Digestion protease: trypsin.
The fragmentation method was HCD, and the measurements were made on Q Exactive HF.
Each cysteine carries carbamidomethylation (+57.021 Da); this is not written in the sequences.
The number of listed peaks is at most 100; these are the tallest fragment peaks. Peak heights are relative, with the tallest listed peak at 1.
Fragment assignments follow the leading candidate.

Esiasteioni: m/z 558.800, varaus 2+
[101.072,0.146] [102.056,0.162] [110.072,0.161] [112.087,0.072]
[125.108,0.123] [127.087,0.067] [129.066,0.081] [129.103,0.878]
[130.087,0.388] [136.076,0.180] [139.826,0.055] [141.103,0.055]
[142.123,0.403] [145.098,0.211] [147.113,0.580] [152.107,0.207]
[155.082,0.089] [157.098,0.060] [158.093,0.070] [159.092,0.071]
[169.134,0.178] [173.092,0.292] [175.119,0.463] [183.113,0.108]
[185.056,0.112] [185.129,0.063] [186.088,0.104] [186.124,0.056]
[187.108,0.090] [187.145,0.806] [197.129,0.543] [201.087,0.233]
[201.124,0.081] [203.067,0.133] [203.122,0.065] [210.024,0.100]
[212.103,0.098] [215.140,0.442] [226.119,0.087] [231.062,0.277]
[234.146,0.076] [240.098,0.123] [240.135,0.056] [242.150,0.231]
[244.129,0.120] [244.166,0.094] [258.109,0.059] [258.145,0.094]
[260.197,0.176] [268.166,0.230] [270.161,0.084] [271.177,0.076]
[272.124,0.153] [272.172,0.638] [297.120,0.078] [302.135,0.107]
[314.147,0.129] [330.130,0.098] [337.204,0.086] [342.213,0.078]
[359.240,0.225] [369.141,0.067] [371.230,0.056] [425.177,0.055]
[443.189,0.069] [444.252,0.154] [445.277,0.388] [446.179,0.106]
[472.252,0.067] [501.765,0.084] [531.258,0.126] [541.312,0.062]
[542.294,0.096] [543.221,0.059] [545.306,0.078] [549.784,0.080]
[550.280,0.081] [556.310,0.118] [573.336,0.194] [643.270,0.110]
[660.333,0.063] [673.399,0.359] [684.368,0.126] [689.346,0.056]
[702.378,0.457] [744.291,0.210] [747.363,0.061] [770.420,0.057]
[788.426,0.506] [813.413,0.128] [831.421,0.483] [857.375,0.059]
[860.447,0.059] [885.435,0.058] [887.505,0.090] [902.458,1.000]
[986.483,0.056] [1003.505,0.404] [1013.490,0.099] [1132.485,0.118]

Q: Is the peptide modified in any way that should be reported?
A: No modification to report.

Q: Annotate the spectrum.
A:
- y(1) +K, 147.113
- y(2) +I, 260.197
- y(4) +GQ, 445.277
- y(5) +Q, 573.336
- y(6) +E, 702.378
- y(7) +E, 831.421
- y(8) +A, 902.458
- y(9) +T, 1003.505
- b(2) +LT, 215.140
- y(1)-H2O, 129.103
- y(1)-NH3, 130.087
- y(3)-NH3, 371.230
- y(5)-NH3, 556.310
- y(6)-H2O, 684.368
- y(7)-H2O, 813.413
- y(8)-NH3, 885.435
- y(9)-NH3, 986.483
- b(2)-H2O, 197.129
- b(3)-H2O, 268.166
- a(2), 187.145
- p-NH3 2+, 550.280
- int TAE, 302.135
- int QGQ, 314.147
- int AEE, 330.130
- int EQGQ, 443.189
- immonium Q, 101.072
- immonium E, 102.056

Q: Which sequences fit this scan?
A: LTAEEQGQIK
Confidence in the match: 0.99

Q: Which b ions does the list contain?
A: b2.